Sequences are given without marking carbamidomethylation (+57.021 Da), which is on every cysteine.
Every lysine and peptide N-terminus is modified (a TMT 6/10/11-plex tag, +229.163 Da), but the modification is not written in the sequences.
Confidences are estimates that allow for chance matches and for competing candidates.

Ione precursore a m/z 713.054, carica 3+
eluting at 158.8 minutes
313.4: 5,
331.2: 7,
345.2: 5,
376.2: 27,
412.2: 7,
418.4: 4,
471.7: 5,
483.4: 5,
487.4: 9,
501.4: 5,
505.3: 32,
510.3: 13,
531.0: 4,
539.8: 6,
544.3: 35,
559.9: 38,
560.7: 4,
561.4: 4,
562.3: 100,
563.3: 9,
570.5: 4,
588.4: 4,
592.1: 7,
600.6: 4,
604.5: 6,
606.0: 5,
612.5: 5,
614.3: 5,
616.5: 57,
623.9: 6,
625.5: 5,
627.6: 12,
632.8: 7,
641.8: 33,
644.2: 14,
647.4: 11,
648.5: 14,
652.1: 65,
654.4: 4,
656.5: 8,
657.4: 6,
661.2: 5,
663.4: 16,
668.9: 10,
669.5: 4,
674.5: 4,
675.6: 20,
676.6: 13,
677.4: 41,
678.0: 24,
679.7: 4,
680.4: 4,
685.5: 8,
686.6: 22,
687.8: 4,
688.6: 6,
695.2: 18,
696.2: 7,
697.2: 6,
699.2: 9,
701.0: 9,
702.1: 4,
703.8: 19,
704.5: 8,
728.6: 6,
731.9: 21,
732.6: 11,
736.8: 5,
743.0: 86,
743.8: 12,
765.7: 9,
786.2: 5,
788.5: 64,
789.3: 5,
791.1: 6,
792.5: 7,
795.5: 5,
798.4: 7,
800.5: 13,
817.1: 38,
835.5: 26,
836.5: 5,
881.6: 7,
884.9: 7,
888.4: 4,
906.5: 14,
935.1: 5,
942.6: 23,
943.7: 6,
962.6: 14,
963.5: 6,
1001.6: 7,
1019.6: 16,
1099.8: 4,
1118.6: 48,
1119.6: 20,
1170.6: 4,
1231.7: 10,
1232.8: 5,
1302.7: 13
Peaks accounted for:
376.2 y1
487.4 y2-18
505.3 y2
510.3 y8^2+
559.9 b9^2+
616.5 b10^2+
652.1 b11^2+
663.4 y4
703.8 y12^2+
817.1 b15^2+
835.5 y6
836.5 y6 iso1
881.6 b16^2+
906.5 y7
1001.6 y8-18
1019.6 y8
1118.6 b9
1119.6 b9 iso1
1231.7 b10
1302.7 b11
ID: MNGQASSVNIAATASEK (fairly high, 90%)
Elemental formula: C83[13C]8H155N23[15N]2O31S; Intensity explained: 34%; Source protein: Ras-specific guanine nucleotide-releasing factor RalGPS2 (RALGPS2, Q86X27); Location: 4-20; Protein's organism: Homo sapiens; Termini: one end was not made by the enzyme; Residues whose order the peaks leave open: M1-A5, S6-N9, A12-T13, A14-S15

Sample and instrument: Biological source: Homo sapiens. The proteins were cleaved with trypsin. Mass spectrometer: Orbitrap Fusion Lumos. Fragmentation method: CID. Expect fragment mass errors of up to 0.5 m/z.